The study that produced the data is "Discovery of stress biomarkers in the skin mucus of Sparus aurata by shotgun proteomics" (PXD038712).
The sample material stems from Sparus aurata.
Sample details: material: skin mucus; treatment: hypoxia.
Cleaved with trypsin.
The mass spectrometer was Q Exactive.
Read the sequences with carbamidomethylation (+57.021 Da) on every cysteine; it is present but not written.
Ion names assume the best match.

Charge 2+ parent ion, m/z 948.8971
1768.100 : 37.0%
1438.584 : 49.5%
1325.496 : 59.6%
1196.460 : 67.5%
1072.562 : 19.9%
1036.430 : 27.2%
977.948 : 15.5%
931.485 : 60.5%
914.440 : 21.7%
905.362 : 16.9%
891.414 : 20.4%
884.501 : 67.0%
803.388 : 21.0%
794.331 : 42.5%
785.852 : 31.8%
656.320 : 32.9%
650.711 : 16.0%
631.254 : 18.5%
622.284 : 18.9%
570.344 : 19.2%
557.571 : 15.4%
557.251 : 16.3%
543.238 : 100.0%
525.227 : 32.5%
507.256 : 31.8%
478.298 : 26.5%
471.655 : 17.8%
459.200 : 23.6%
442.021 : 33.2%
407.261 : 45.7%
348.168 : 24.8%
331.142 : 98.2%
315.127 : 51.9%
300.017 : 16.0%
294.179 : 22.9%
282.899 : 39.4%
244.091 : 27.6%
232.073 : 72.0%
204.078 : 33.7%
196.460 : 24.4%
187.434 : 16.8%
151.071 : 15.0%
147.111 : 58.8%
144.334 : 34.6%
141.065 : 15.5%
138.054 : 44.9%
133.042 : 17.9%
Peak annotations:
b3	331.142
b2	232.073
y10	1196.460
y11	1325.496
y1	147.111
y12	1438.584
y7	794.331
a2	204.078
y4	507.256
y9	1036.430
b4	459.200
y5	622.284
a1	133.042
y8-NH3	905.362
Proposed peptide: CAVQLECNQGDDSCLK, secure
Modifications: only the fixed ones
Monoisotopic mass: 1895.7812 Da
Share of listed intensity explained: 38%
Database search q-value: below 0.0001
Observed mass: 1895.780 Da
Residues the ladder does not order: C1-A2, N8-Q9, G10-D11, S13-L15